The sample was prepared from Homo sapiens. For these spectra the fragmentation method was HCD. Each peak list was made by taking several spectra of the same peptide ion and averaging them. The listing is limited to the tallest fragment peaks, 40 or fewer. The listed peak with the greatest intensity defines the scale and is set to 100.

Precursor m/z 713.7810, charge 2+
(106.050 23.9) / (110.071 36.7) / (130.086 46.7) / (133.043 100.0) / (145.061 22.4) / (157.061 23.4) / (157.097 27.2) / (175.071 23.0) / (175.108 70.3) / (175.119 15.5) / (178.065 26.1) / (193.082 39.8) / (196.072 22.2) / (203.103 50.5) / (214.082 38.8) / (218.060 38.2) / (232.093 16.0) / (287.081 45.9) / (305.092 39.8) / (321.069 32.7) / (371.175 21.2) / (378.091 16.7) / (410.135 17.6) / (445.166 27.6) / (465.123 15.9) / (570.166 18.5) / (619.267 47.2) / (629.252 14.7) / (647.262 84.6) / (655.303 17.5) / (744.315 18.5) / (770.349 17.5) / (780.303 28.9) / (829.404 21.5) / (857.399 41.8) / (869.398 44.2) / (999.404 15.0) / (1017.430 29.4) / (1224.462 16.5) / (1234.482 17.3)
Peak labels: {"y1": 106.050, "y2": 193.082, "y4": 410.135, "y5": 570.166, "y7": 780.303, "y10": 1224.462, "b2": 203.103, "b5": 647.262, "b6": 744.315, "b7": 857.399, "b8": 1017.430, "b10": 1234.482, "y2-H2O": 175.071, "y3-H2O": 232.093, "b5-H2O": 629.252, "a2": 175.108, "a5": 619.267, "a7": 829.404, "GS internal": 145.061, "C(+57.02)G internal": 218.060, "C(+57.02)GS-H2O internal": 287.081, "C(+57.02)GS internal": 305.092, "C(+57.02)C(+57.02) internal": 321.069, "PIC(+57.02) internal": 371.175, "C(+57.02)C(+57.02)G internal": 378.091, "C(+57.02)FH internal": 445.166, "C(+57.02)C(+57.02)GS internal": 465.123, "Imm-H": 110.071, "Imm-C(cam)": 133.043}
Likeliest peptide: TTC(+57.02)FHPIC(+57.02)C(+57.02)GSS [0.99]
Mods: carbamidomethylation on C3, carbamidomethylation on C8 and carbamidomethylation on C9
Calculated monoisotopic mass: 1425.5475 Da
Matched intensity: 77%
Source protein: Keratin-associated protein 4-3 (KRTAP4-3, Q9BYR4)
Residues: 182-193
Taxon: Homo sapiens
Stretches of unproven order: C3-H5, C9-G10